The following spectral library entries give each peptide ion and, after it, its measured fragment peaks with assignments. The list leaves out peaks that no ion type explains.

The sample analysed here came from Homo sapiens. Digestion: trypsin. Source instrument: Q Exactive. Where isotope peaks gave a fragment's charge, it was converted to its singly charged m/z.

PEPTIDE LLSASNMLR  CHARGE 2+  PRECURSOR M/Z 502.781
175.118 8 y1
199.180 28 a2
227.174 11 b2
385.247 2 b4
533.290 3 y4
620.318 8 y5
691.352 9 y6
761.363 2 y7-NH3
778.385 100 y7
891.473 11 y8
Estimated confidence: 99%

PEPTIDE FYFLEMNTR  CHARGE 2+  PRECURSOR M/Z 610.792
175.118 5 y1
233.163 10 FL-CO internal
243.132 1 LE internal
261.158 2 FL internal
283.143 72 a2
311.138 38 b2
373.183 2 y3-NH3
390.206 3 y3
458.207 6 b3
521.249 22 y4
632.285 1 y5-H2O
650.289 42 y5
763.373 50 y6
910.441 100 y7
1073.512 13 y8
Estimated confidence: 99%

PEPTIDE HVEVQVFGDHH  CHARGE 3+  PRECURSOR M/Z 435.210
156.076 53 y1
209.139 25 a2
225.097 4 DH-CO internal
228.133 5 VQ internal
233.095 3 y4²⁺
237.134 53 b2
253.091 5 DH internal
275.124 48 y2-H2O
293.134 26 y2
297.155 5 b5²⁺
306.629 20 y5²⁺
310.113 19 GDH internal
348.165 39 b3-H2O
366.176 53 b3
437.249 8 a4
447.172 13 y4-H2O
447.232 4 b4-H2O
457.184 21 FGDH internal
465.183 64 y4
465.245 100 b4
593.302 91 b5
612.251 81 y5
692.372 21 b6
711.319 27 y6
Estimated confidence: 99%